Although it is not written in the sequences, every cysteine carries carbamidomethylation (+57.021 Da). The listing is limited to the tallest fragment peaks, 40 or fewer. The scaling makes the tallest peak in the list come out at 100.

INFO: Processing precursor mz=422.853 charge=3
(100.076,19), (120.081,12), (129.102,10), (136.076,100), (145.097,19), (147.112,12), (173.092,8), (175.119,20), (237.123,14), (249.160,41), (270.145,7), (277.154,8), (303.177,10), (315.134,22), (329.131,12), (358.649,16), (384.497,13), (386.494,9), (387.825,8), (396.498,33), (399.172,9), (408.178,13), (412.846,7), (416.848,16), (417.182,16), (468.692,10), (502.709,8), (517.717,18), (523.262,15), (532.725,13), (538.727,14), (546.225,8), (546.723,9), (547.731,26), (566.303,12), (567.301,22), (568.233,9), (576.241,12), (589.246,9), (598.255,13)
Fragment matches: 175.12 = y1+, 303.18 = y2+, 523.26 = y4+, 547.73 = y9++, 598.26 = y10++, 399.17 = y10+++, 173.09 = b2+, 538.73 = y9-H2O++, 589.25 = y10-H2O++, 145.10 = a2+, 416.85 = precursor-H2O+++, 120.08 = immonium F, 136.08 = immonium Y, 417.18 = precursor-H2O+++ isotope
Call: ATGFLESGYQR, carrying a calcium ion in place of two protons (+37.947 Da) at an undetermined site (very likely, 90%)
Protein match: Alpha-2-macroglobulin (LOC106580937, A0ABM3DLD8) | Organism: Salmo salar | Precursor neutral mass: 1265.537 Da

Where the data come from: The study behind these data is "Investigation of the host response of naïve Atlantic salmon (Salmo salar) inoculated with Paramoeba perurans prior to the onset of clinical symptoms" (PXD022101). The analysed material came from Salmo salar. Sample conditions: material: blood serum. Protease for the digest: trypsin. The spectra come from Q Exactive, and fragmentation was by HCD.